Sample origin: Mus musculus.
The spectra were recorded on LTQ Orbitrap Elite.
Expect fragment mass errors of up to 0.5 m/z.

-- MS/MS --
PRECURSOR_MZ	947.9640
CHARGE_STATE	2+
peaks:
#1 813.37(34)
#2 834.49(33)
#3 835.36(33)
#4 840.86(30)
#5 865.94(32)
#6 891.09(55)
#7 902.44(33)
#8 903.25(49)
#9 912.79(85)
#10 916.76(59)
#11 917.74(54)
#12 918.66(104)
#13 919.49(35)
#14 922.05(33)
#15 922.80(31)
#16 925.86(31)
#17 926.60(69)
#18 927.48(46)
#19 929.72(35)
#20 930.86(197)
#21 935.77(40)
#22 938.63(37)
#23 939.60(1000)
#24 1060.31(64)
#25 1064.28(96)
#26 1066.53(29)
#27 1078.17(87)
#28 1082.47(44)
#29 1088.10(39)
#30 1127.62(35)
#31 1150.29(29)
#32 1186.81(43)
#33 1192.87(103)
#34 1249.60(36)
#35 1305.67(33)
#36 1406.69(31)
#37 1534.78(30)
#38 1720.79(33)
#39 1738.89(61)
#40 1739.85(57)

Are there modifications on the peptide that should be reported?
Affirmative: carbamidomethylation on C7.

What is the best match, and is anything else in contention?
RPLWFIC[+57.0215]SGMGTQWR (prob. 99%)

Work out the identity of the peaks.
1064.28 -> y9-H2O, 1738.89 -> y14, 1739.85 -> y14 isotope, 1082.47 -> y9, 813.37 -> b6, 1305.67 -> b11, 1406.69 -> b12, 1534.78 -> b13